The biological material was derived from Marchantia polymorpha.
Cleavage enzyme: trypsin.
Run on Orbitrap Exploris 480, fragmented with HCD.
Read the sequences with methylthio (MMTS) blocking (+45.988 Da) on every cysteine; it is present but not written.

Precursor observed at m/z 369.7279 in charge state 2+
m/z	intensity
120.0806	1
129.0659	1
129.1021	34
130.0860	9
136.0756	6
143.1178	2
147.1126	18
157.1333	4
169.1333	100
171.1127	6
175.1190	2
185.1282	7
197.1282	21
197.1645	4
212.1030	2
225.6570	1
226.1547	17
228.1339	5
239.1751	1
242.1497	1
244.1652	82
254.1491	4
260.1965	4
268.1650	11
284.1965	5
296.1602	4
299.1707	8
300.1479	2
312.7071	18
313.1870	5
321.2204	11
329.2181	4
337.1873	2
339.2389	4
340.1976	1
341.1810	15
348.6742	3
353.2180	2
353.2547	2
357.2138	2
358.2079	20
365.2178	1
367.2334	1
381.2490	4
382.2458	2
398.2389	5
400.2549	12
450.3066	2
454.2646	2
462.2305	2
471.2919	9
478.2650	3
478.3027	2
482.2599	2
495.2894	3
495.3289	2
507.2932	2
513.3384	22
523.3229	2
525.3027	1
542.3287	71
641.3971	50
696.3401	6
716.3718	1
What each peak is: y1 (147.1126), y2 (244.1652), y3 (358.2079), y4 (471.2919), y5 (542.3287), y6 (641.3971), b2 (197.1282), b3 (268.1650), b4 (381.2490), b5 (495.2894), y1-H2O (129.1021), y1-NH3 (130.0860), y2-H2O (226.1547), y3-H2O (340.1976), y3-NH3 (341.1810), y4-NH3 (454.2646), y5-NH3 (525.3027), b5-NH3 (478.2650), a2 (169.1333), a4 (353.2547), VA-CO internal (143.1178), AL-CO internal (157.1333), VA internal (171.1127), AL internal (185.1282), NP internal (212.1030), LN internal (228.1339), VAL internal (284.1965), ALN internal (299.1707), VALN internal (398.2389)
Best hit: PVALNPK - firm, 99%
PTMs: none | Calculated mass: 737.4436 Da | Precursor error: -3.1 ppm | Protein match: Nitrate reductase (AXG93_3217s1190, A0A176VXJ2) | Location: 844-850 | Observed mass: 737.441 Da | Order not shown by the fragments: none